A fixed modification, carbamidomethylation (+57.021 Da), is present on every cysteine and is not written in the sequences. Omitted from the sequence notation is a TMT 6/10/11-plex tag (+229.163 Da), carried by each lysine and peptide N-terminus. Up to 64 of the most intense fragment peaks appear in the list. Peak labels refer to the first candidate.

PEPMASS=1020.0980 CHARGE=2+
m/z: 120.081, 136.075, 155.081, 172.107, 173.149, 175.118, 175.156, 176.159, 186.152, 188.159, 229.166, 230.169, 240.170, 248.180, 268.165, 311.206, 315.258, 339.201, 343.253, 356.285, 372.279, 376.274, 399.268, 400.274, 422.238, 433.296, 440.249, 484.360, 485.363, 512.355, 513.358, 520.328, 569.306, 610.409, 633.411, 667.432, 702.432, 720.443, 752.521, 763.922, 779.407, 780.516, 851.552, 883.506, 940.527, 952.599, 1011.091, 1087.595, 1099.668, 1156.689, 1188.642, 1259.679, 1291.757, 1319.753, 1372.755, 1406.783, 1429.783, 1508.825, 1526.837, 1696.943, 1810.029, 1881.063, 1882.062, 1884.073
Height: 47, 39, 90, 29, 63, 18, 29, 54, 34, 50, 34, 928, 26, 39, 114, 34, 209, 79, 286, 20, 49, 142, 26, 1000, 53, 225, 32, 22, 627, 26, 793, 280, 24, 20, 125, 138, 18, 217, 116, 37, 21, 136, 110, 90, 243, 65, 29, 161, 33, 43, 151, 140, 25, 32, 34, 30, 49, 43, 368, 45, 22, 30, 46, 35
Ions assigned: 376.274 (y(1)+), 433.296 (y(2)+), 520.328 (y(3)+), 633.411 (y(4)+), 720.443 (y(5)+), 883.506 (y(6)+), 940.527 (y(7)+), 1087.595 (y(8)+), 1188.642 (y(9)+), 1259.679 (y(10)+), 1372.755 (y(11)+), 1429.783 (y(12)+), 1526.837 (y(13)+), 763.922 (y(13)++), 1696.943 (y(15)+), 343.253 (b(1)+), 400.274 (b(2)+), 513.358 (b(3)+), 610.409 (b(4)+), 667.432 (b(5)+), 780.516 (b(6)+), 851.552 (b(7)+), 952.599 (b(8)+), 1099.668 (b(9)+), 1156.689 (b(10)+), 1319.753 (b(11)+), 1406.783 (b(12)+), 702.432 (y(5)-H2O+), 1508.825 (y(13)-H2O+), 315.258 (a(1)+), 372.279 (a(2)+), 485.363 (a(3)+), 752.521 (a(6)+), 1291.757 (a(11)+), 1011.091 (parent-H2O++), 155.081 (int(PG)), 268.165 (int(GLP)), 339.201 (int(PGLA)), 440.249 (int(PGLAT)), 120.081 (imm F), 136.075 (imm Y), 230.169 (intact tag)
Putative peptide: LGLPGLATFGYSLSGK
Reliability: very strong, 99%
Mods: only the fixed ones; Precursor error: -2.7 ppm; Backbone bonds with an ion: 15 of 15; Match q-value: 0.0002; Source protein: Integrin alpha-3 (Itga3, Q62470); Protein positions: 423-438; Observed mass: 2038.181 Da; Stretches of unproven order: none

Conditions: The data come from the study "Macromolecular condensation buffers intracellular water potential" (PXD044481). Sample from Mus musculus. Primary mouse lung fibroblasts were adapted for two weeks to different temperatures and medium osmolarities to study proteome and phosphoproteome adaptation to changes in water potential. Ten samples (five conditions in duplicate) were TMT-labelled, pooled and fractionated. Experimental condition: material: primary lung fibroblasts; tmt channels: control, hypoosmotic, hyperosmotic, low temperature, high temperature (duplicates) mixed in one run. The proteins underwent trypsin digestion. Instrument: Q Exactive (fragmentation by HCD).